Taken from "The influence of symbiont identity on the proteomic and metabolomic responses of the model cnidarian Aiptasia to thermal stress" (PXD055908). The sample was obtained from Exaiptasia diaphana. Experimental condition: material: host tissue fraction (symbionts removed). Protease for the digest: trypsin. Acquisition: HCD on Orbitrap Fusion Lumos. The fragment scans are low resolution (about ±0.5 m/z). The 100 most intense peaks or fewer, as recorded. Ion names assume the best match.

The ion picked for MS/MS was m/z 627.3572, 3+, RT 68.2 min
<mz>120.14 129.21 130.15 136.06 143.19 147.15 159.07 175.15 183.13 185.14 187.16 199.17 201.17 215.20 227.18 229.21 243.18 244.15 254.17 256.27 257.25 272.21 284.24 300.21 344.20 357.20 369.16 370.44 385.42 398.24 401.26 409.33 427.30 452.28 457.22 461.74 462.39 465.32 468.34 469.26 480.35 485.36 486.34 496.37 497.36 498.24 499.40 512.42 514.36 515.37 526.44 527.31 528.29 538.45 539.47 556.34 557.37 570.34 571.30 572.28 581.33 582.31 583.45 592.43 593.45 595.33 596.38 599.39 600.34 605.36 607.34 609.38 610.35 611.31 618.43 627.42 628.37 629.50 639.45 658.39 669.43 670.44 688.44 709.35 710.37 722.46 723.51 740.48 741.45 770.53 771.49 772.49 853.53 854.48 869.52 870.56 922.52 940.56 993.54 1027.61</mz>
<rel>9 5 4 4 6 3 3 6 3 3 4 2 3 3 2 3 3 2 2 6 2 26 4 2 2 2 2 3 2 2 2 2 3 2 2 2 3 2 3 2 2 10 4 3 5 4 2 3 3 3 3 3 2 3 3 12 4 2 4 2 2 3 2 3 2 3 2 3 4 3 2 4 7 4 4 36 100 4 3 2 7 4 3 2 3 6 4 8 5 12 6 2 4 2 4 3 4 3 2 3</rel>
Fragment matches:
143.19,a1
175.15,y1
284.24,b2
398.24,b3
468.34,y4-NH3
485.36,y4
486.34,y4 isotope
512.42,b4
514.36,y10 2+
556.34,y5
557.37,y5 isotope
609.38,b5-H2O
610.35,b5-NH3
669.43,y6
722.46,b6-H2O
740.48,b6
741.45,b6 isotope
770.53,y7
771.49,y7 isotope
869.52,y8
870.56,y8 isotope
1027.61,y10
Candidates:
1) [+57.0215]-ILNNDLLSAVTLAPNVR 40%